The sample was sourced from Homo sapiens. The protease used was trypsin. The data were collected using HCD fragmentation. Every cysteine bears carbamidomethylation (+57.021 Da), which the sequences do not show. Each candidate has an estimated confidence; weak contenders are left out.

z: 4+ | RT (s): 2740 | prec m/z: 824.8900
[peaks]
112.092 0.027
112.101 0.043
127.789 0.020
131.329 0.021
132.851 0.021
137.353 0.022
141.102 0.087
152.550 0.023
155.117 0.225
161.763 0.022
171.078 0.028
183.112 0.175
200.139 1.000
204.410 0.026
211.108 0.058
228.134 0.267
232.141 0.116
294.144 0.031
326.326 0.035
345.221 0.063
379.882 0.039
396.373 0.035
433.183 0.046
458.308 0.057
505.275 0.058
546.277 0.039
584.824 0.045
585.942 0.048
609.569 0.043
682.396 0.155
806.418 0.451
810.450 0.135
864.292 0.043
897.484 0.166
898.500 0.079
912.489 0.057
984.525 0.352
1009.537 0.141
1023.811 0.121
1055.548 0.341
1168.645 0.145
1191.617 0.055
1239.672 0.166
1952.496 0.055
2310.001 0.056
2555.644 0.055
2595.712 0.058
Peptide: NITSTDSSYQ(deam)MYHQSEALALASSQSHLLGR, tentative; alternatively NITSTDSSYQMYHQ(deam)SEALALASSQSHLLGR, speculative; alternatively NITSTDSSYQMYHQSEALALASSQSHLLGR selected as M+1, speculative
Protein match: Ubiquitin carboxyl-terminal hydrolase 38 (USP38, Q8NB14); Protein positions: 864-893
Identified fragments for the leading candidate: y2 at 232.141 | y3 at 345.221 | y4 at 458.308 | y6 at 682.396 | y7 at 810.450 | y8 at 897.484 | y9 at 984.525 | y10 at 1055.548 | y11 at 1168.645 | y11 2+ at 584.824 | y12 at 1239.672 | y28 3+ at 1023.811 | b2 at 228.134 | b2-NH3 at 211.108 | a2 at 200.139